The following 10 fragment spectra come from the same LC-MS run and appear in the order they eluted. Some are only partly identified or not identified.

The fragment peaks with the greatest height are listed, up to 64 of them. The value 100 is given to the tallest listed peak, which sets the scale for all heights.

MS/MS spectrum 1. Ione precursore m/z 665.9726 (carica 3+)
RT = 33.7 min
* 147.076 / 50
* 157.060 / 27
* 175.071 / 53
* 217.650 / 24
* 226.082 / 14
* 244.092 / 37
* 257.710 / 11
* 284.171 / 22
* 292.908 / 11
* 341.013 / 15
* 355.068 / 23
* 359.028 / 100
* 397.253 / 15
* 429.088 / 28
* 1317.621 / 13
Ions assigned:
284.171	y2
397.253	y3
1317.621	y11
175.071	b2
157.060	b2-18
244.092	b3-18
147.076	a2
What it could be:
- SSSSSSRSYTSHTN(+0.98)EIHK, probability 0.60

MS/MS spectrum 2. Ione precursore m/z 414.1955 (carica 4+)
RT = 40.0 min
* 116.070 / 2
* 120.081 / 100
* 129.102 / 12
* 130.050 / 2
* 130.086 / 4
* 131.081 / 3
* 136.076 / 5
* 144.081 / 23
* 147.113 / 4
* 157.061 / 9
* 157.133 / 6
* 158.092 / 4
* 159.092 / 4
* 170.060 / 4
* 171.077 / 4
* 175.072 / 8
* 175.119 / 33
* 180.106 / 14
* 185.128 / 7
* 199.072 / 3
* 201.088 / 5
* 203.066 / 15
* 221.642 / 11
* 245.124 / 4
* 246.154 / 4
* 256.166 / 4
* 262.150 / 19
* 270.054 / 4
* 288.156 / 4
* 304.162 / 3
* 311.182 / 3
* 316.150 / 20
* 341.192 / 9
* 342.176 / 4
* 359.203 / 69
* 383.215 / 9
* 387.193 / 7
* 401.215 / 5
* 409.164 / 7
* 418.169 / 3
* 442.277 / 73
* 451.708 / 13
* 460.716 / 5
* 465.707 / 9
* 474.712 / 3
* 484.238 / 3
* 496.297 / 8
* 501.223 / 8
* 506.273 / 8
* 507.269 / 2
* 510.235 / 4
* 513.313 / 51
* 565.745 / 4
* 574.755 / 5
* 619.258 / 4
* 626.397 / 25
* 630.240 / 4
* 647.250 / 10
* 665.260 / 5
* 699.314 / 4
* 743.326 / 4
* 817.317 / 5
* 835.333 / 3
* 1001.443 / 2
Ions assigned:
175.119	y1
262.150	y2
359.203	y3
180.106	y3^2
506.273	y4
665.260	b6
835.333	b8
418.169	b8^2
474.712	b9^2
510.235	b10^2
574.755	b11^2
158.092	y1-17
245.124	y2-17
341.192	y3-18
342.176	y3-17
401.215	y7-18^2
199.072	b2-18
647.250	b6-18
817.317	b8-18
409.164	b8-18^2
465.707	b9-18^2
1001.443	b10-18
501.223	b10-18^2
565.745	b11-18^2
157.061	internal-SS-18
157.133	internal-IA-28
171.077	internal-P(+15.99)G
175.072	internal-SS
185.128	internal-IA
201.088	internal-AE
484.238	internal-P(+15.99)GIAE
120.081	imm(F)
What it could be:
- ESSSHHP(+15.99)GIAEFPSR, probability 0.70

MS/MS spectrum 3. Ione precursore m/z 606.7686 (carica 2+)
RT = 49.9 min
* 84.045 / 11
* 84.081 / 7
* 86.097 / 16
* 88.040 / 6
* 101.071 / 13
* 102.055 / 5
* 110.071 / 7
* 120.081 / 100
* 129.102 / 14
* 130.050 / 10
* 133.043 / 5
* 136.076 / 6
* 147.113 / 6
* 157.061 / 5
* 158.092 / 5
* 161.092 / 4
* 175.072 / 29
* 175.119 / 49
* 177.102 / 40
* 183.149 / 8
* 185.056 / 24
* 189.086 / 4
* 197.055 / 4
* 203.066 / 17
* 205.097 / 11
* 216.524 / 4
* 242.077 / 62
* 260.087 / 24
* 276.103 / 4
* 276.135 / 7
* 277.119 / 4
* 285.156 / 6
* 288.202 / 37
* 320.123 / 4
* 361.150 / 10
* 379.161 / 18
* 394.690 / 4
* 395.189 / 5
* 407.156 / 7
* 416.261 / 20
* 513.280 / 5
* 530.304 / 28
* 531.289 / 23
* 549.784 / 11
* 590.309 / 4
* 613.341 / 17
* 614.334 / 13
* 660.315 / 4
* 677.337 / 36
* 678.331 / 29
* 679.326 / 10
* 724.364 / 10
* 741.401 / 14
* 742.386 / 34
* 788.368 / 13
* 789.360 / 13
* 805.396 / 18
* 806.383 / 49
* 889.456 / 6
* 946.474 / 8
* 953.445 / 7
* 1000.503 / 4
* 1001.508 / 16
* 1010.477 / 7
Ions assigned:
175.119	y1
288.202	y2
416.261	y3
530.304	y4
677.337	y5
806.383	y6
953.445	y7
1010.477	y8
203.066	b2
260.087	b3
407.156	b4
158.092	y1-17
513.280	y4-17
613.341	y5-64
660.315	y5-17
742.386	y6-64
789.360	y6-17
889.456	y7-64
946.474	y8-64
185.056	b2-18
242.077	b3-18
88.040	a1
175.072	a2
379.161	a4
177.102	internal-GF-28
205.097	internal-GF
277.119	internal-FQ(+0.98)
84.045	imm(Q-17)
86.097	imm(L/I)
101.071	imm(Q)
120.081	imm(F)
What it could be:
- DSGFQ(+0.98)M(+15.99)NQLR, probability 0.75
- DSGFQM(+15.99)N(+0.98)QLR, probability 0.25
The site of the modification is ambiguous.
From protein: Serotransferrin (TF, P02787) | Protein positions: 123-132

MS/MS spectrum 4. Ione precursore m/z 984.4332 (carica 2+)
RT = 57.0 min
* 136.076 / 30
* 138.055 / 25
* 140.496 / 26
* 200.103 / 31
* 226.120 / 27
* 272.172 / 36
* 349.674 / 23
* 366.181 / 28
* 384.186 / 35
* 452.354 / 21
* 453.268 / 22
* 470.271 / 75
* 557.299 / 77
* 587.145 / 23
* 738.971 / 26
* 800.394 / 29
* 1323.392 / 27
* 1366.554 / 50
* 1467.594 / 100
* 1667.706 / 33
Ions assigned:
272.172	y2
470.271	y4
557.299	y5
800.394	y7
1366.554	y11
1467.594	y12
1667.706	y14
200.103	b2
384.186	b4-18
What it could be:
- AQTTVTC(+57.02)M(+31.99)ENGWSPTPR, probability 0.85
Modifications: carbamidomethylation on C7 and dioxidation on M8 | Matched intensity: 63% | Bonds covered: 8 of 16 | From protein: Complement factor H (CFH, P08603) | Protein positions: 425-441 | Stretches of unproven order: A1-Q2, T4-V5, C7-N10, G11-W12, P14-T15, P16-R17

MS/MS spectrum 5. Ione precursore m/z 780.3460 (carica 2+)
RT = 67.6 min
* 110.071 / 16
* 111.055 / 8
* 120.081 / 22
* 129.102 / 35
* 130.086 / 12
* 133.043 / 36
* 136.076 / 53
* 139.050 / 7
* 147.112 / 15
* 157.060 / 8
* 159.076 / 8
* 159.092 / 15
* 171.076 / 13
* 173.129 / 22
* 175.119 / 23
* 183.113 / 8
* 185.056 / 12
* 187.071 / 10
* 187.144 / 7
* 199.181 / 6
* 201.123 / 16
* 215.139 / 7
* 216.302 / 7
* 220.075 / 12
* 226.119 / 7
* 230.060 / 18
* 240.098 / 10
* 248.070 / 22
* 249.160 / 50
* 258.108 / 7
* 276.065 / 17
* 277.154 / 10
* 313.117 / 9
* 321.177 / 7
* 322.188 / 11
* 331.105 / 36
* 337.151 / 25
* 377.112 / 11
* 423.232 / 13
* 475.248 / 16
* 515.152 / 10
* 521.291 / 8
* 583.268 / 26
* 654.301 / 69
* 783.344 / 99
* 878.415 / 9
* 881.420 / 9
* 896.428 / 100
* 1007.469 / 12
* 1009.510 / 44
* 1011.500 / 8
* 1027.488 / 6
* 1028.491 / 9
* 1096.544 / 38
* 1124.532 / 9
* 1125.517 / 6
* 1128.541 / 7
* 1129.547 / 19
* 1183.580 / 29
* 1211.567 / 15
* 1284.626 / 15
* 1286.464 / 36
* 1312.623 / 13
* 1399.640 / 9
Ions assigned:
175.119	y1
322.188	y2
423.232	y3
583.268	y4
654.301	y5
783.344	y6
896.428	y7
1009.510	y8
1096.544	y9
1211.567	y10
1312.623	y11
1399.640	y12
248.070	b2
878.415	y7-18
230.060	b2-18
331.105	b3-18
133.043	a1
220.075	a2
173.129	internal-SL-28
183.113	internal-SL-18
201.123	internal-SL
120.081	imm(F)
What it could be:
- C(+57.02)STS(+27.99)SLLEAC(+57.02)TFR, probability 0.55
- C(+57.02)ST(+27.99)SSLLEAC(+57.02)TFR, probability 0.25
The site of the modification is ambiguous.
From protein: Serotransferrin (TF, P02787) | Protein positions: 684-696

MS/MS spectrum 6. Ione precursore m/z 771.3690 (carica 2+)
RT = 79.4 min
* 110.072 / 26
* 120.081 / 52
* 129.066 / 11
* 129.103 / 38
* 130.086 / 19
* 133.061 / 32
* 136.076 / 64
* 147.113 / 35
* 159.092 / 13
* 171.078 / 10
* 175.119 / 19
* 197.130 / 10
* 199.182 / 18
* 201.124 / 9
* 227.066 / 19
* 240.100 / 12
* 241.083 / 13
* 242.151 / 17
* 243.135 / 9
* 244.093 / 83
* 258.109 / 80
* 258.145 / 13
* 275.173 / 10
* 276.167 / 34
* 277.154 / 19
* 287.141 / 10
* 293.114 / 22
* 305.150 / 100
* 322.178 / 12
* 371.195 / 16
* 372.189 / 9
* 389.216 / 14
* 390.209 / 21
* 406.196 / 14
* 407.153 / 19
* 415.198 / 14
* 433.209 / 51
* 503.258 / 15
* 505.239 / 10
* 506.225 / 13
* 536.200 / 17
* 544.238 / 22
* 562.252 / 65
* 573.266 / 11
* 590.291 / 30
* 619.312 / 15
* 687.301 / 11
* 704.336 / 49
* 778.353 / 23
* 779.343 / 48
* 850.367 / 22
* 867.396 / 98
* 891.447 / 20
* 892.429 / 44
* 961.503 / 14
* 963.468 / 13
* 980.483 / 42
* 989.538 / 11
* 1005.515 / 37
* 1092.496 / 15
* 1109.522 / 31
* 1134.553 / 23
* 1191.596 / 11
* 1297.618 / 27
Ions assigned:
147.113	y1
275.173	y2
389.216	y3
503.258	y4
590.291	y5
704.336	y6
867.396	y7
980.483	y8
1109.522	y9
305.150	b2
433.209	b3
562.252	b4
129.103	y1-18
130.086	y1-17
258.145	y2-17
372.189	y3-17
573.266	y5-17
687.301	y6-17
850.367	y7-17
1092.496	y9-17
287.141	b2-18
415.198	b3-18
544.238	b4-18
277.154	a2
240.100	internal-QE-18
242.151	internal-LQ
243.135	internal-EI
258.109	internal-QE
371.195	internal-LQE
406.196	internal-EIY
136.076	imm(Y)
What it could be:
- (+27.99)-YLQEIYNSNNQK, probability 0.85
Modifications: formylation on the N-terminus | Matched intensity: 56% | Bonds covered: 10 of 11 | From protein: Fibrinogen gamma chain (FGG, P02679) | Protein positions: 135-146 | Stretches of unproven order: Y1-L2

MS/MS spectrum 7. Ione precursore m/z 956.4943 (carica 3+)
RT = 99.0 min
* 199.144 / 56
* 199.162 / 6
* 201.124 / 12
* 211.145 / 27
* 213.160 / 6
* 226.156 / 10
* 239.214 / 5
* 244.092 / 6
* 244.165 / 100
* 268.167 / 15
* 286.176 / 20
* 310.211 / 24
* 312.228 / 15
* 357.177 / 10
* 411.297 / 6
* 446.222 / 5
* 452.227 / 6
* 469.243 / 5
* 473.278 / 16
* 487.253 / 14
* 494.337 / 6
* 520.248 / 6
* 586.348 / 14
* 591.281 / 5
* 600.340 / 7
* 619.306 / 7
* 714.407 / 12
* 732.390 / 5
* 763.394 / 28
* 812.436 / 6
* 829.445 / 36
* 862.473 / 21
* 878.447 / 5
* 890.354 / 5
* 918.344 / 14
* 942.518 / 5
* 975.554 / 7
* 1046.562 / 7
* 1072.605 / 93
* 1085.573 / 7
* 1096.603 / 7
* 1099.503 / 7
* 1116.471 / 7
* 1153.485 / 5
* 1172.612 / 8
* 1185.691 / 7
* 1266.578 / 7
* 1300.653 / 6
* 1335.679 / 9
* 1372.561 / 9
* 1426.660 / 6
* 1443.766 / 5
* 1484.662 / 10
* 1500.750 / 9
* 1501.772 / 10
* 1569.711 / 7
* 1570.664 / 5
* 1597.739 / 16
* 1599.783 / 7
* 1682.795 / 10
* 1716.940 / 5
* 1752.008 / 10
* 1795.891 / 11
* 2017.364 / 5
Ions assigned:
244.165	y2
487.253	y4
600.340	y5
763.394	y6
862.473	y7
975.554	y8
1072.605	y9
1185.691	y10
714.407	y12^2
1752.008	y15
199.144	b2
286.176	b3
1116.471	b9
1569.711	b13
1682.795	b14
1795.891	b15
226.156	y2-18
469.243	y4-18
268.167	b3-18
211.145	internal-PL
213.160	internal-LV
244.092	internal-EN
310.211	internal-PLV
357.177	internal-LNE
473.278	internal-PLVY
What it could be:
- VVSMDENFH(+57.02)PLNELIPLVYIQDPK, probability 0.50
- VVSMDE(+57.02)NFHPLNELIPLVYIQDPK, probability 0.10
- VVSMD(+57.02)ENFHPLNELIPLVYIQDPK, probability 0.10
The site of the modification is ambiguous.

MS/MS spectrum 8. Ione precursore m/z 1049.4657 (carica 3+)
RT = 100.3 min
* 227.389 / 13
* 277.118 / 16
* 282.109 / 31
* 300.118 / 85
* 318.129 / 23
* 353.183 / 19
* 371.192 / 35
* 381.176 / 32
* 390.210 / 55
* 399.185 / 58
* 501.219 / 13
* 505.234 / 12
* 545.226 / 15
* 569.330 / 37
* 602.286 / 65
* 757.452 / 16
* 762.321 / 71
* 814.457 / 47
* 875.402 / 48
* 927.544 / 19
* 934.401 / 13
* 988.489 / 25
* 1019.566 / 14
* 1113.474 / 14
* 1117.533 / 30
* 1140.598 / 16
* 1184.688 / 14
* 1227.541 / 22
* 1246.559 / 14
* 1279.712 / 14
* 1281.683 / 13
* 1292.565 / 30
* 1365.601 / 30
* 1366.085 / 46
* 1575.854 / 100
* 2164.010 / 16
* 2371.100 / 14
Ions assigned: -
What it could be: no peptide assigned

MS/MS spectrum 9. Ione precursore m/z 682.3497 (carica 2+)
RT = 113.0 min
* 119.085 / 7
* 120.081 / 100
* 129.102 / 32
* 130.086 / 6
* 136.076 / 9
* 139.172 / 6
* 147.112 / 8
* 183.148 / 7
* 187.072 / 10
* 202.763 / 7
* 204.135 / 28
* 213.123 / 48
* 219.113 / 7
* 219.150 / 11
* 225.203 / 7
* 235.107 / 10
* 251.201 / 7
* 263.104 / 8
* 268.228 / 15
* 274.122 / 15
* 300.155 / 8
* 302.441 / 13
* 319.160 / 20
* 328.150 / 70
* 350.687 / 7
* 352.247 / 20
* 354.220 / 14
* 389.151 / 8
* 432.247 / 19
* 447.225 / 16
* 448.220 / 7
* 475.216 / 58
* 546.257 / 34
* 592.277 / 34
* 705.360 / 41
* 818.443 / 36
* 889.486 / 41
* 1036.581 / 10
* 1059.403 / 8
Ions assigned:
147.112	y1
204.135	y2
319.160	y3
432.247	y4
592.277	y5
705.360	y6
818.443	y7
889.486	y8
213.123	b2
328.150	b3
475.216	b4
546.257	b5
129.102	y1-18
130.086	y1-17
300.155	a3
447.225	a4
187.072	internal-AD
219.113	internal-FA
235.107	internal-DF-28
263.104	internal-DF
274.122	internal-LC(+57.02)
389.151	internal-C(+57.02)LD
120.081	imm(F)
What it could be:
- (+27.99)-LADFALLC(+57.02)LDGK, probability 0.90
Modifications: formylation on the N-terminus and carbamidomethylation on C8 | Matched intensity: 81% | Bonds covered: 10 of 11 | From protein: Lactotransferrin (LTF, P02788) | Protein positions: 587-598 | Stretches of unproven order: L1-A2

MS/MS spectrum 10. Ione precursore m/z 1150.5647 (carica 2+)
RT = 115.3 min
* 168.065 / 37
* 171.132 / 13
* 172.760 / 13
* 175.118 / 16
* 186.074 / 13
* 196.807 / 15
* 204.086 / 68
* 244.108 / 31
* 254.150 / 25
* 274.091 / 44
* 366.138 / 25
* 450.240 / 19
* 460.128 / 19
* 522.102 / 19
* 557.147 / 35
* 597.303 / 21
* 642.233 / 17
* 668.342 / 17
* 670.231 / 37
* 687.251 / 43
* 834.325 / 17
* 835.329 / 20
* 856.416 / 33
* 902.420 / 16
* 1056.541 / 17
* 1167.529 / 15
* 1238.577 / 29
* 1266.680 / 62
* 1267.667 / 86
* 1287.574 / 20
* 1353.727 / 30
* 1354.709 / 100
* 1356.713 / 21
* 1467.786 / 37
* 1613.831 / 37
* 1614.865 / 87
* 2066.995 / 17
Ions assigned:
450.240	y4
597.303	y5
668.342	y6
856.416	y8
1056.541	y10
1266.680	y12
1353.727	y13
1613.831	y15
460.128	b4
687.251	b6
834.325	b7
557.147	b5-17
670.231	b6-17
What it could be:
- NDN(+0.98)DNIFLSPLSISTAFAMTK, probability 0.60
- N(+0.98)DNDNIFLSPLSISTAFAMTK, probability 0.35
The site of the modification is ambiguous.
From protein: Antithrombin-III (SERPINC1, P01008) | Protein positions: 103-123

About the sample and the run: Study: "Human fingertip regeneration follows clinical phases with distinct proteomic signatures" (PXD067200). Sample origin: Homo sapiens. Wound fluid proteins separated by gel; gel regions excised, reduced, alkylated, in-gel trypsin digested; retention time peptide standards spiked; nano-LC with trap column, 90 min gradient; Q Exactive HF data-dependent acquisition, label-free. Experimental condition: material: wound fluid; clinical group: fingertip amputation wound; treatment: silicone finger cap. The sample was digested using trypsin. Instrument: Q Exactive HF.